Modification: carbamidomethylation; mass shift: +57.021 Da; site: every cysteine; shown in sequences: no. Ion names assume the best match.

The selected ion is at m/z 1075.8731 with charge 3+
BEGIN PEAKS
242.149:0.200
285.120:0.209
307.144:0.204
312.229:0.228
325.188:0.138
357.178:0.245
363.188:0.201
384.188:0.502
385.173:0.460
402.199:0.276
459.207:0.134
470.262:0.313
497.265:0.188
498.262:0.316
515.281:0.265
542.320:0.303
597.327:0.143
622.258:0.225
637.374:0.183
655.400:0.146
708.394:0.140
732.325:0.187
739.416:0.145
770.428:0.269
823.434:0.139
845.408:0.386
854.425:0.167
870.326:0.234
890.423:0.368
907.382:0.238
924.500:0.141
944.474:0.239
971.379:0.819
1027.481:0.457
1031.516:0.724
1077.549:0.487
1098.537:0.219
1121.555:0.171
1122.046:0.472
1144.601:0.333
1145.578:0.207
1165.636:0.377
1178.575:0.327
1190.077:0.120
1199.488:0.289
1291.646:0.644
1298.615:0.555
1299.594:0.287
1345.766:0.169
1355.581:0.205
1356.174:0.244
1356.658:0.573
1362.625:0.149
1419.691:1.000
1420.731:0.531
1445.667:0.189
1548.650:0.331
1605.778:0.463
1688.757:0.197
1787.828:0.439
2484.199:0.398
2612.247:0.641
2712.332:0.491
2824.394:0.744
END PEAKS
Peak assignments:
ion	m/z
y25	2824.394
y23	2612.247
y12	1298.615
b4-H2O	384.188
b4-NH3	385.173
y9	1027.481
y16	1787.828
y22	2484.199
y8	890.423
b5-NH3	498.262
internal IVQE	470.262
b4	402.199
b5	515.281
internal VQE	357.178
y24^2+	1356.174
internal VIV	312.229
y10	1098.537
b3-H2O	285.120
y3	363.188
y15	1688.757
y13	1445.667
b5-H2O	497.265
y20^2+	1121.555
b8-NH3	854.425
b6-NH3	597.327
Top candidate: QSSVIVQEIIQNVVENFAEAHGEQNVSEK, probability 0.90
Modified residues: none
Protein: A kinase (PRKA) anchor protein 12b (akap12b, A0A0R4IC31)
Location: 1293-1321
Taxon: Danio rerio
Observed mass: 3224.597 Da

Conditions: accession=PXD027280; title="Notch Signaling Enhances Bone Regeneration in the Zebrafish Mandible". Sample origin: Danio rerio. Recorded for this sample: material: regenerating mandible tissue. The protein sample was treated with trypsin for digestion. The peptides were measured on Q Exactive HF. Fragment m/z values are singly charged equivalents where a charge could be assigned, and as recorded otherwise.